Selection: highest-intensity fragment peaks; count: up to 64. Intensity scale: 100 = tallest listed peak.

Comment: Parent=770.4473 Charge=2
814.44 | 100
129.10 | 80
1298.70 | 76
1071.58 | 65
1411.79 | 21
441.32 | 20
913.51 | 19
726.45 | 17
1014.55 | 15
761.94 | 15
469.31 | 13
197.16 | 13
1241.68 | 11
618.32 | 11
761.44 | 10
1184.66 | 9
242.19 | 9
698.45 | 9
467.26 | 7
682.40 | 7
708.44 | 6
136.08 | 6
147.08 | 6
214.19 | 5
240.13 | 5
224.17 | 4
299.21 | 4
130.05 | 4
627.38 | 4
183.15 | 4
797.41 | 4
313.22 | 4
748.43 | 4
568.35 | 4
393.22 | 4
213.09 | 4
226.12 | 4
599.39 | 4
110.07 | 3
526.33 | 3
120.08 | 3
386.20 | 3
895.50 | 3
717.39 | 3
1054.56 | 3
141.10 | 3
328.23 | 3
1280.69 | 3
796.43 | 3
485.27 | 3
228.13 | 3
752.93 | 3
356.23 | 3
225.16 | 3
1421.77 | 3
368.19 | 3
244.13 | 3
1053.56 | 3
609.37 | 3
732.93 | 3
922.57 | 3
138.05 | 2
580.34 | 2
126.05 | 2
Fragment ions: 214.19 (a2), 224.17 (b2-H2O), 225.16 (b2-NH3), 228.13 (int IGG), 242.19 (b2), 299.21 (b3), 328.23 (a4), 356.23 (b4), 441.32 (a5), 469.31 (b5), 526.33 (b6), 568.35 (b12 2+), 599.39 (a7), 609.37 (b7-H2O), 618.32 (y6), 627.38 (b7), 682.40 (b14 2+), 698.45 (a8), 708.44 (b8-H2O), 717.39 (y7), 726.45 (b8), 732.93 (b15 2+), 761.44 (prec-H2O 2+), 761.94 (prec-NH3 2+), 796.43 (y8-H2O), 797.41 (y8-NH3), 814.44 (y8), 895.50 (y9-H2O), 913.51 (y9), 922.57 (b10), 1014.55 (y10), 1053.56 (y11-H2O), 1054.56 (y11-NH3), 1071.58 (y11), 1184.66 (y12), 1241.68 (y13), 1280.69 (y14-H2O), 1298.70 (y14), 1411.79 (y15)
Top candidate: KIGGIGTVPVGRVETG, very strong, 99%
Theoretical neutral mass: 1538.8780 Da
Error: +1.3 ppm
Matched intensity: 74%
Order taken from the database: G11-R12, V13-E14

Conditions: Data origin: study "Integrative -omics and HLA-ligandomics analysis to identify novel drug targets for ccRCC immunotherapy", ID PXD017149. The sample derives from Homo sapiens. The experiment did not involve protease digestion of the sample. Fragmentation by HCD; spectra measured on LTQ Orbitrap.